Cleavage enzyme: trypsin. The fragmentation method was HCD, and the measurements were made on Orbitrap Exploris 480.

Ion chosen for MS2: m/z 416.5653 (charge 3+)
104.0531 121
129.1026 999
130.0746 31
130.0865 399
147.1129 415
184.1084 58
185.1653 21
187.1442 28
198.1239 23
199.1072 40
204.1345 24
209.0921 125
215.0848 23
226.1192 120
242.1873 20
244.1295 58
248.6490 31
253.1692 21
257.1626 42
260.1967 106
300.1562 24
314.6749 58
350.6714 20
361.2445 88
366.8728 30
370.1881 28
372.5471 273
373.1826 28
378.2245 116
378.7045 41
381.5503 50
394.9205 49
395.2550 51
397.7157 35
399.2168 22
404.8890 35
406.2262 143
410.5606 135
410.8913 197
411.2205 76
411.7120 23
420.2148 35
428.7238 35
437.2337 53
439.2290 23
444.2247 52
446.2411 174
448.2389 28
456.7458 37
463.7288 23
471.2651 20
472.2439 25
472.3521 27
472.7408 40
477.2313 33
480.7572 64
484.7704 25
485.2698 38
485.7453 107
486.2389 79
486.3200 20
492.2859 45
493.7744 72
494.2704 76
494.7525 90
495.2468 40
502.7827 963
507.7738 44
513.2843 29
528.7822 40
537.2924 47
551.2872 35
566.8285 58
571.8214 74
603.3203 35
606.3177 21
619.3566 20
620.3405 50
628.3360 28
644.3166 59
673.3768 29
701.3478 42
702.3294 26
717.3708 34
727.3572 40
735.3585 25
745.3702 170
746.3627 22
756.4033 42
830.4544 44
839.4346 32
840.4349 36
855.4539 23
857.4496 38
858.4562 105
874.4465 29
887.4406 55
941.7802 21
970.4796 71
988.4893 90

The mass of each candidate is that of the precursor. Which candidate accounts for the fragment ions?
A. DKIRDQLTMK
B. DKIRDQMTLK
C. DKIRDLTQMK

Option B.

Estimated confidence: 99%
What each peak is: {"y1": 147.11, "y2": 260.20, "y3": 361.24, "y4": 492.29, "y5": 620.34, "y7++": 446.24, "y8++": 502.78, "y9++": 566.83, "y9+++": 378.22, "b2": 244.13, "b4++": 257.16, "b5": 628.34, "b5++": 314.67, "b6": 756.40, "b6++": 378.70, "b7": 887.44, "b7++": 444.22, "b8": 988.49, "b8++": 494.75, "b9++": 551.29, "y1-H2O": 129.10, "y1-NH3": 130.09, "y2-H2O": 242.19, "y5-NH3": 603.32, "y7-NH3": 874.45, "y7-H2O++": 437.23, "y8-H2O++": 493.77, "y8-NH3++": 494.27, "b2-H2O": 226.12, "b4-NH3++": 248.65, "b6-NH3++": 370.19, "b8-H2O": 970.48, "b8-H2O++": 485.75, "b8-NH3++": 486.24, "parent-H2O+++": 410.56, "parent-NH3+++": 410.89, "imm. M": 104.05}